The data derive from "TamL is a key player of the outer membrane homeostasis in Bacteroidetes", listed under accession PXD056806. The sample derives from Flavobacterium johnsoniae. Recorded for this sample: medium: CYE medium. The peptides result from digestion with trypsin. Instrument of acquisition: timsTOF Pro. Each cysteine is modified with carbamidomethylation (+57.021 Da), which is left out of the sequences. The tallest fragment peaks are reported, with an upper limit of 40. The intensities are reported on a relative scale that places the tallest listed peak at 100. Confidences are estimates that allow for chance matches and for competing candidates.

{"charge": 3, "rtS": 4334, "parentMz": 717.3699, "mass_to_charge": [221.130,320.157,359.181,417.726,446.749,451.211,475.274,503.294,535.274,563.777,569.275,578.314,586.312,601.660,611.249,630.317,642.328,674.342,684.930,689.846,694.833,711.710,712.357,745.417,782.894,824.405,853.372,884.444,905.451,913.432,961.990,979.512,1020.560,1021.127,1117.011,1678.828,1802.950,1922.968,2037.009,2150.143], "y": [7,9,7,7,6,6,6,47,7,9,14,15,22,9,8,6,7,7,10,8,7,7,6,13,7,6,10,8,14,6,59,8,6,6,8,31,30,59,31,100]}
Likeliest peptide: LNLMNSNEKVDFELGLASR [0.90]
Elemental formula: C92H152N26O31S | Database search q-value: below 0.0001 | Protein match: SusC-like TonB-dependent receptor (Fjoh_4671, A5FAV4) | Species: Flavobacterium johnsoniae | Observed mass: 2149.088 Da
Labelled peaks:
y8²⁺: 446.749
y5: 503.294
b10-NH3²⁺: 563.777
b5-NH3: 569.275
b5: 586.312
b12-NH3²⁺: 694.833
y7: 745.417
y14²⁺: 782.894
b14²⁺: 824.405
y16²⁺: 905.451
y17²⁺: 961.990
y15: 1678.828
y17: 1922.968
y18: 2037.009